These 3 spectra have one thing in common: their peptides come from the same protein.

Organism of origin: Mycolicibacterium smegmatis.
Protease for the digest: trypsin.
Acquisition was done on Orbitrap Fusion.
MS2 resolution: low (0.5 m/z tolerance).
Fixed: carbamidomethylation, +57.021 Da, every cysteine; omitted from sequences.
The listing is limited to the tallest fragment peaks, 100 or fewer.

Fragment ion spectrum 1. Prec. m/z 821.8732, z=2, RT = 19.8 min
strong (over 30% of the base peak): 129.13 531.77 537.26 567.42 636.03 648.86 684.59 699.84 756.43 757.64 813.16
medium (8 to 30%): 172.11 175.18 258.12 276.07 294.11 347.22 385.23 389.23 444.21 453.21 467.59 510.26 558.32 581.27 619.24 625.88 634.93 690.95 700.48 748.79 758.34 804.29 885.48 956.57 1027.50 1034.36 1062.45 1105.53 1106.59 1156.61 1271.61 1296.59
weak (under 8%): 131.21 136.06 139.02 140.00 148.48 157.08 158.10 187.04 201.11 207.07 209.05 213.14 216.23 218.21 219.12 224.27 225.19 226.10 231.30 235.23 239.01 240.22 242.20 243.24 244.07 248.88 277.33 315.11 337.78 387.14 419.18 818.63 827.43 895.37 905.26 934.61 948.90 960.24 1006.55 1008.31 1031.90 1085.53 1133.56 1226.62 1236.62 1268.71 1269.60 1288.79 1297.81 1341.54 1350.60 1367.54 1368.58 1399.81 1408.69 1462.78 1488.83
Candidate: HRQDHMQEAYAEK (near certain)
Identified fragments:
347.22 → y3+
510.26 → y4+
581.27 → y5+
294.11 → b2+
537.26 → b4+
1062.45 → b8+
531.77 → b8++
1133.56 → b9+
567.42 → b9++
1296.59 → b10+
648.86 → b10++
1367.54 → b11+
684.59 → b11++
748.79 → b12++
129.13 → y1-H2O+
258.12 → y2-H2O+
277.33 → b2-NH3+
1350.60 → b11-NH3+
1034.36 → a8+
1105.53 → a9+
276.07 → y2+ or b2-H2O+
813.16 → precursor-H2O++
136.06 → Y immonium
1368.58 → b11+ isotope

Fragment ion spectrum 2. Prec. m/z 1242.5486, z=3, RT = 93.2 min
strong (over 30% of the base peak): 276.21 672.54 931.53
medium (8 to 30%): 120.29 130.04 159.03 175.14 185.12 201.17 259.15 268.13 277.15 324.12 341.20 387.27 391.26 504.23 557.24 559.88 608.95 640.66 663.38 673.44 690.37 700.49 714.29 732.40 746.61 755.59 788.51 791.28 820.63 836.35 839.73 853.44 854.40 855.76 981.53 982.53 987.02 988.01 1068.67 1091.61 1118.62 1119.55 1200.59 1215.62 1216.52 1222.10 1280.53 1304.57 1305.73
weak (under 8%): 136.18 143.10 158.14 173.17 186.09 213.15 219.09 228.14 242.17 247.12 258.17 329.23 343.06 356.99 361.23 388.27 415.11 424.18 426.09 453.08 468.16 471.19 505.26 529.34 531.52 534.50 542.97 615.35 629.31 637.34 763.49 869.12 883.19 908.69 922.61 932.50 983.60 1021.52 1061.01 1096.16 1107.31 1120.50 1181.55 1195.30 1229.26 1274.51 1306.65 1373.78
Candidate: TREFEQM[Oxidation]EM[Oxidation]EFFVEPSTAAEWHQYWIDTR (near certain)
Identified fragments:
175.14 → y1+
276.21 → y2+
391.26 → y3+
504.23 → y4+
690.37 → y5+
853.44 → y6+
981.53 → y7+
1118.62 → y8+
559.88 → y8++
788.51 → y12++
387.27 → b3+
268.13 → b4++
663.38 → b5+
791.28 → b6+
672.54 → b10++
158.14 → y1-NH3+
259.15 → y2-NH3+
1304.57 → y9+ or b21++
136.18 → Y immonium
159.03 → W immonium
505.26 → y4+ isotope
854.40 → y6+ isotope
982.53 → y7+ isotope
1119.55 → y8+ isotope

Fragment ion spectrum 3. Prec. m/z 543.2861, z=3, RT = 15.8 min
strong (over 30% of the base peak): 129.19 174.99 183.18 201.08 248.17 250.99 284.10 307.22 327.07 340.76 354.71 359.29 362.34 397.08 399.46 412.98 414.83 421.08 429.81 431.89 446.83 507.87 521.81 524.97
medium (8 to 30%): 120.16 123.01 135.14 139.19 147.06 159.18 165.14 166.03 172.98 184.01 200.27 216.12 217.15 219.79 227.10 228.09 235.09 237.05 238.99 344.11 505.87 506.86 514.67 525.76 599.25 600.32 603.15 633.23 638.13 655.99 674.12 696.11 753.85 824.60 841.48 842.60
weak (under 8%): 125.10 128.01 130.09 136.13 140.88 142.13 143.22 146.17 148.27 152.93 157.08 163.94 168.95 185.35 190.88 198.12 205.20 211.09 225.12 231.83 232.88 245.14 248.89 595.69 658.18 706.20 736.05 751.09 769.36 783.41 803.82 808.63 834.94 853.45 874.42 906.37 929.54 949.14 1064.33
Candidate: RGLVYQSGEIYGGTK (near certain)
Identified fragments:
147.06 → y1+
248.17 → y2+
362.34 → y4+
638.13 → y6+
824.60 → y8+
412.98 → y8++
327.07 → b3+
359.29 → b6++
344.11 → y4-H2O+
129.19 → a1+ or y1-H2O+

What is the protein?
Glycine--tRNA ligase (glyS, A0R0R9).

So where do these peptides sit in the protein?
RGLVYQSGEIYGGTK (15-29), HRQDHMQEAYAEK (97-109), TREFEQMEMEFFVEPSTAAEWHQYWIDTR (207-235).

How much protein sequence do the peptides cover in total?
They account for 57 of the protein's 461 residues (12%).